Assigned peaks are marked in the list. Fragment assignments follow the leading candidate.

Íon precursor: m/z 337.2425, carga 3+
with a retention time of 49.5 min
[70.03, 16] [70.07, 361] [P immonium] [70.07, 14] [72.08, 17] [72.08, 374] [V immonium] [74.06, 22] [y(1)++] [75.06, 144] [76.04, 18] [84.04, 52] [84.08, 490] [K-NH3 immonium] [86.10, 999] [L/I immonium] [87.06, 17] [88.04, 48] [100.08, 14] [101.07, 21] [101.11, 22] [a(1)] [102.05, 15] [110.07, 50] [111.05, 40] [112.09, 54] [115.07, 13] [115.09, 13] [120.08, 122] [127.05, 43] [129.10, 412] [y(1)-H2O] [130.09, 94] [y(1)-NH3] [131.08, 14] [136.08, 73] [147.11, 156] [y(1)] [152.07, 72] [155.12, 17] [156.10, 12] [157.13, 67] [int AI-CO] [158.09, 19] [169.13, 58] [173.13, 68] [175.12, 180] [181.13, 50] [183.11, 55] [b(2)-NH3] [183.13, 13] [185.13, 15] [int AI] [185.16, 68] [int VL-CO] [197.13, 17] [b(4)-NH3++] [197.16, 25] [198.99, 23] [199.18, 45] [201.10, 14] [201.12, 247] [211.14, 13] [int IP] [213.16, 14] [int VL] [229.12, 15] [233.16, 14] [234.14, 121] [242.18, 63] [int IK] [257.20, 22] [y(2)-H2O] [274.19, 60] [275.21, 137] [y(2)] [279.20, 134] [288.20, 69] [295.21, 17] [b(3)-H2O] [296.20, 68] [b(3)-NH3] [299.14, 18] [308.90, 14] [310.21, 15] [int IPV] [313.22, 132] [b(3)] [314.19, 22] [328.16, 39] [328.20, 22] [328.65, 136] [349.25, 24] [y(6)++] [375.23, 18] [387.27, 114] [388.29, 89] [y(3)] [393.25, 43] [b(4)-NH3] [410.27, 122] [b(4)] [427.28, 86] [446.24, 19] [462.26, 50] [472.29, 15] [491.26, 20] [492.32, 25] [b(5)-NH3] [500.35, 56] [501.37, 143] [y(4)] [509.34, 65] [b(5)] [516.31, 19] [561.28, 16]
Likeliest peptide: KAIPVLIKK
Match confidence: very high
Modifications: none | Monoisotopic mass: 1008.7059 Da | Precursor error: -0.3 ppm | Share of listed intensity explained: 60% | Backbone bonds with an ion: 6 of 8 | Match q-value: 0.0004 | Organism: Saccharomyces cerevisiae | Precursor neutral mass: 1008.706 Da | Residues whose order the peaks leave open: K1-I3

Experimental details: Species of origin: Saccharomyces cerevisiae. Experimental condition: material: whole cell lysate, affinity pulldown eluate; medium: YPD; time: mid-exponential phase. Proteolysis was carried out with trypsin. The experiment used Q Exactive as its mass spectrometer.